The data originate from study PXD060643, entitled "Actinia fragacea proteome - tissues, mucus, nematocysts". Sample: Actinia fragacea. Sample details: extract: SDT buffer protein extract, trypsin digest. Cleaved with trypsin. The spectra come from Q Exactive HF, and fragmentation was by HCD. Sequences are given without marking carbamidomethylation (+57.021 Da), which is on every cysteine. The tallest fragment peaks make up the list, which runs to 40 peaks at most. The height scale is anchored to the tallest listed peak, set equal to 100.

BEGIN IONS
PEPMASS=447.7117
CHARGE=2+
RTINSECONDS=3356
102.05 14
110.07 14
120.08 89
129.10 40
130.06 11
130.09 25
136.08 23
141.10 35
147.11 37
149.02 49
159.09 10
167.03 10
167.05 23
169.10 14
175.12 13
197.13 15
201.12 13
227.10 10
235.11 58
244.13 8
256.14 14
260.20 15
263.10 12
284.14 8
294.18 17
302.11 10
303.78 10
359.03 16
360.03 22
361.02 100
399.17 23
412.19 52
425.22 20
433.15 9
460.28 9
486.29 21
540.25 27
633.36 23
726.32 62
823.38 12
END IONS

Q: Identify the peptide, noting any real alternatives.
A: APWDMFK - 99%

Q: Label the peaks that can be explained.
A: imm F 120.08 | y5 726.32 | y6++ 412.19 | y1-H2O 129.10 | y1 147.11 | a2 141.10 | y4 540.25 | y1-NH3 130.09 | internal-PWD 399.17 | y3 425.22 | y2 294.18 | internal-PW-CO 256.14 | b2 169.10 | y6 823.38 | imm W 159.09 | internal-WD 302.11 | internal-WDM 433.15 | internal-PW 284.14

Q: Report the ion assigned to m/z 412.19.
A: m/z 412.19 represents y6++, namely the last 6 residues (PWDMFK), charge 2+.

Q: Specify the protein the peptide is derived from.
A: Cysteine--tRNA ligase, cytoplasmic (LOC116294167, A0A6P8HY84, Actinia tenebrosa), residues 712 to 718.